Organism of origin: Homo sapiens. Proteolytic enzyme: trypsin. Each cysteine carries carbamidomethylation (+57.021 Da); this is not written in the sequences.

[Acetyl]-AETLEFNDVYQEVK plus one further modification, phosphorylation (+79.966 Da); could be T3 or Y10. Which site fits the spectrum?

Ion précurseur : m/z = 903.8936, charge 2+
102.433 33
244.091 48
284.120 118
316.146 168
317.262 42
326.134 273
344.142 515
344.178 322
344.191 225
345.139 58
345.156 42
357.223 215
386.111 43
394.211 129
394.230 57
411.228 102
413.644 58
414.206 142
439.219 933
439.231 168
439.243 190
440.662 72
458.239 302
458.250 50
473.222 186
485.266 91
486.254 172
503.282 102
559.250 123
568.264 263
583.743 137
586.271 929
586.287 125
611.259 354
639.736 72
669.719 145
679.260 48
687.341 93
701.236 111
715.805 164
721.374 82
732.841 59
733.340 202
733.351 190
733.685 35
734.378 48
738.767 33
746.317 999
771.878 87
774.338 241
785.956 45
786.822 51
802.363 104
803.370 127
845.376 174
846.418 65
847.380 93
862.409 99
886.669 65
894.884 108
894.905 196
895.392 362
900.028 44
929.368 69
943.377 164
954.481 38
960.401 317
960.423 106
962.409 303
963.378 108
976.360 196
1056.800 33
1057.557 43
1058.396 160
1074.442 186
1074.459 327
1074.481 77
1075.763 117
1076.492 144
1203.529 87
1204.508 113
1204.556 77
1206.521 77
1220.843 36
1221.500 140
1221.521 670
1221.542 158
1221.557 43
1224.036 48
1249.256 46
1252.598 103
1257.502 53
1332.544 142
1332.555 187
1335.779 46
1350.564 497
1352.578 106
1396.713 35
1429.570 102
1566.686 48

With the modification at Y10, the peptide reads [Acetyl]-AETLEFNDVY[Phospho]QEVK. Judged by b5 at 586.271, y5 at 746.317 and y9 at 1221.521, the fit is to Y10 and not to T3.

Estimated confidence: 0.99
Annotation: y5 (746.317), b4-H2O (439.219), b5 (586.271), y9 (1221.521), b3 (344.142), y10 (1350.564), p-NH3 2+ (895.392), y9 2+ (611.259), y7 (960.401), b8 (962.409), b3-H2O (326.134), b5-H2O (568.264), y12-NH3 2+ (774.338), b6 (733.340), y10-H2O (1332.555), int. ETLE (473.222), y8 (1074.442), y6 (845.376), y4-NH3 (486.254), a3 (316.146), y7-NH3 (943.377), y9-NH3 (1204.508), p-H2O 2+ (894.884), y4 (503.282), b7 (847.380), y4-H2O (485.266), y9-H2O (1203.529)